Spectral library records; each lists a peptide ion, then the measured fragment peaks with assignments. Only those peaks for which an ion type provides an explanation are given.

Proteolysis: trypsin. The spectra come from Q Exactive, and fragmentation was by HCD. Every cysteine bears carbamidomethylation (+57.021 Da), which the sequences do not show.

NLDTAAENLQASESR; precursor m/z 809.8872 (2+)
173.092 (4)[internal TA] 175.119 (8)[y_1] 199.071 (5)[internal DT-H2O] 200.139 (100)[a_2] 211.108 (16)[b_2-NH3]
217.082 (14)[internal DT] 228.134 (64)[b_2] 262.151 (29)[y_2] 270.108 (11)[internal DTA-H2O] 288.119 (5)[internal DTA]
312.155 (6)[internal LDT-H2O] 315.130 (4)[internal AEN] 326.134 (8)[b_3-NH3] 330.166 (4)[internal LDT] 343.161 (20)[b_3]
359.156 (5)[internal DTAA] 391.193 (10)[y_3] 426.198 (10)[b_4-H2O] 427.179 (4)[b_4-NH3] 444.209 (12)[b_4]
478.226 (18)[y_4] 497.235 (8)[b_5-H2O] 498.216 (4)[b_5-NH3] 515.246 (7)[b_5] 549.263 (28)[y_5]
569.256 (4)[b_6-NH3] 586.285 (6)[b_6] 660.292 (4)[y_6-NH3] 677.321 (32)[y_6] 698.299 (4)[b_7-NH3]
715.327 (4)[b_7] 790.405 (19)[y_7] 887.424 (4)[y_8-NH3] 904.448 (43)[y_8] 1015.479 (5)[y_9-H2O]
1016.475 (6)[y_9-H2O M+1] 1033.491 (45)[y_9] 1086.521 (4)[y_10-H2O] 1104.528 (80)[y_10] 1158.537 (4)[y_11-NH3]
1175.566 (47)[y_11] 1276.613 (44)[y_12] 1373.632 (9)[y_13-H2O] 1374.626 (10)[y_13-NH3] 1391.641 (58)[y_13]
Estimated probability: 99%

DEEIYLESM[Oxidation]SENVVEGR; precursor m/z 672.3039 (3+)
158.092 (4)[y_1-NH3] 175.119 (16)[y_1] 186.124 (4)[internal NV-CO] 201.123 (6)[internal VE-CO] 214.119 (4)[internal NV]
215.139 (16)[internal EI-CO] 217.082 (69)[a_2] 229.118 (5)[internal VE] 232.140 (41)[y_2] 235.075 (10)[internal SM[Oxidation]]
243.134 (16)[internal EI] 245.077 (92)[b_2] 249.160 (37)[internal IY-CO] 259.092 (5)[internal EE] 277.155 (28)[internal IY]
346.106 (6)[internal ESM[Oxidation]-H2O] 346.125 (4)[a_3] 356.109 (11)[b_3-H2O] 361.183 (39)[y_3] 364.117 (4)[internal ESM[Oxidation]]
374.119 (100)[b_3] 388.186 (5)[internal EIY-H2O] 406.197 (10)[internal EIY] 460.251 (69)[y_4] 469.192 (4)[b_4-H2O]
487.204 (24)[b_4] 559.320 (19)[y_5] 650.266 (9)[b_5] 656.338 (4)[y_6-NH3] 802.404 (15)[y_7]
871.426 (7)[y_8-H2O] 872.415 (6)[y_8-NH3] 889.437 (44)[y_8] 972.471 (5)[y_9-CH4SO] 1036.472 (6)[y_9]
1059.505 (14)[y_10-CH4SO] 1123.499 (13)[y_10] 1188.551 (10)[y_11-CH4SO] 1252.546 (10)[y_11]
Estimated probability: 99%

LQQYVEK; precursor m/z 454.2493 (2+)
72.081 (22)[imm(V)] 84.045 (7)[imm(E-H2O)] 84.081 (21)[imm(K-NH3)] 86.097 (100)[imm(L/I)] 101.071 (4)[imm(Q)]
101.108 (2)[imm(K)] 102.055 (2)[imm(E)] 129.102 (45)[y_1-H2O] 130.086 (7)[y_1-NH3] 136.076 (9)[imm(Y)]
147.113 (12)[y_1] 214.155 (1)[a_2] 225.123 (7)[b_2-NH3] 242.150 (10)[b_2] 257.124 (2)[internal QQ]
258.145 (7)[y_2-H2O] 264.134 (2)[internal QY-CO] 276.155 (8)[y_2] 292.129 (4)[internal QY] 370.209 (2)[b_3]
375.224 (5)[y_3] 388.700 (5)[y_6-H2O(2+)] 391.196 (2)[internal QYV] 538.287 (5)[y_4] 648.337 (4)[y_5-H2O]
649.318 (7)[y_5-NH3] 666.345 (8)[y_5] 777.377 (7)[y_6-NH3] 794.405 (4)[y_6]
Estimated probability: 99%

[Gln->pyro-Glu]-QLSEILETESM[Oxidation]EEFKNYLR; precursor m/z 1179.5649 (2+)
175.119 (26)[y_1] 197.128 (6)[a_2] 199.071 (43)[internal SE-H2O] 215.139 (7)[internal EI-CO] 217.082 (51)[internal SE]
243.134 (15)[internal EI] 284.160 (8)[a_3] 288.202 (13)[y_2] 294.145 (7)[b_3-H2O] 312.155 (29)[b_3]
330.166 (17)[internal LSE] 356.217 (7)[internal EIL] 413.203 (6)[a_4] 423.187 (65)[b_4-H2O] 441.198 (100)[b_4]
451.266 (13)[y_3] 526.288 (31)[a_5] 536.271 (9)[b_5-H2O] 554.282 (82)[b_5] 565.309 (22)[y_4]
667.367 (28)[b_6] 693.404 (17)[y_5] 781.859 (10)[y_12(2+)] 796.405 (9)[b_7] 814.385 (6)[y_13-CH4SO(2+)]
840.473 (22)[y_6] 846.375 (7)[y_13(2+)] 870.926 (6)[y_14-CH4SO(2+)] 902.923 (9)[y_14(2+)] 903.426 (13)[y_14(2+) M+1]
959.474 (8)[y_15(2+)] 969.517 (15)[y_7] 1098.557 (17)[y_8] 1147.564 (24)[p-CH4SO(2+)] 1148.065 (44)[p-CH4SO(2+) M+1]
1171.054 (9)[p-NH3(2+)] 1181.589 (10)[y_9-CH4SO] 1245.589 (7)[y_9] 1268.628 (28)[y_10-CH4SO] 1332.625 (19)[y_10]
1397.670 (17)[y_11-CH4SO] 1461.669 (17)[y_11] 1498.718 (41)[y_12-CH4SO] 1562.714 (31)[y_12] 1627.758 (32)[y_13-CH4SO]
1673.748 (7)[y_13-H2O] 1691.758 (25)[y_13] 1740.842 (27)[y_14-CH4SO] 1804.842 (23)[y_14]
Estimated probability: 99%